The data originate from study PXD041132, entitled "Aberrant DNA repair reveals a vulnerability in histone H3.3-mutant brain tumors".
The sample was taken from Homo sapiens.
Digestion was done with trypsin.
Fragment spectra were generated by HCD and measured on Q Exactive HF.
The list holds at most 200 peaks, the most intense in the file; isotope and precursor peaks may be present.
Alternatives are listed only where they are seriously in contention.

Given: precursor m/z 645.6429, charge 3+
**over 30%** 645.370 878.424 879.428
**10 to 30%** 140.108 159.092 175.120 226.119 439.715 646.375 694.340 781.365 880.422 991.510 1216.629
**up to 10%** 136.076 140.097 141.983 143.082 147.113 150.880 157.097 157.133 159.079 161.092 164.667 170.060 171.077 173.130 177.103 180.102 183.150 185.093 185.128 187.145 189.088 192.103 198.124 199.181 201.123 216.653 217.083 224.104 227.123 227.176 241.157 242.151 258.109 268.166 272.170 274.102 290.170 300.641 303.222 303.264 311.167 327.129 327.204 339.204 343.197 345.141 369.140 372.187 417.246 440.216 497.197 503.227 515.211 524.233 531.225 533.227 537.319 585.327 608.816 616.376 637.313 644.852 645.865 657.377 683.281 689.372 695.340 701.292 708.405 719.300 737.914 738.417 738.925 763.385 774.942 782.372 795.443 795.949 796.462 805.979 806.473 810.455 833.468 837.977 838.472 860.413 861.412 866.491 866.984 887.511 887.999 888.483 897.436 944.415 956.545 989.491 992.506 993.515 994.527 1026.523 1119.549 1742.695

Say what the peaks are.
157.097 -> int PS-CO | 159.092 -> imm W | 161.092 -> a(2) | 171.077 -> b(2)-H2O | 173.130 -> int LS-CO | 175.120 -> y(1) | 185.093 -> int PS | 189.088 -> b(2) | 198.124 -> int PQ-CO | 201.123 -> int LS | 217.083 -> int SE | 226.119 -> int PQ | 227.123 -> int PQ M+1 | 242.151 -> int QL | 258.109 -> b(3)-H2O | 274.102 -> int SEG | 339.204 -> int PQL | 345.141 -> int SEGA | 439.715 -> y(8)^2 | 440.216 -> y(8)^2 M+1 | 515.211 -> b(6)-H2O | 524.233 -> y(4) | 533.227 -> b(6) | 608.816 -> y(11)^2 | 637.313 -> y(5) | 694.340 -> y(6) | 695.340 -> y(6) M+1 | 701.292 -> b(7)-H2O | 719.300 -> b(7) | 781.365 -> y(7) | 782.372 -> y(7) M+1 | 860.413 -> y(8)-H2O | 861.412 -> y(8)-H2O M+1 | 878.424 -> y(8) | 879.428 -> y(8) M+1 | 944.415 -> b(9) | 991.510 -> y(9) | 992.506 -> y(9) M+1 | 993.515 -> y(9) M+2 | 994.527 -> y(9) M+3 | 1216.629 -> y(11)

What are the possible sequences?
STSEGAWPQLPSGLSMMR
Assignment confidence: 0.99
Not ruled out: none close

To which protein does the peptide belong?
Gasdermin-D (GSDMD, P57764), residues 250 to 267.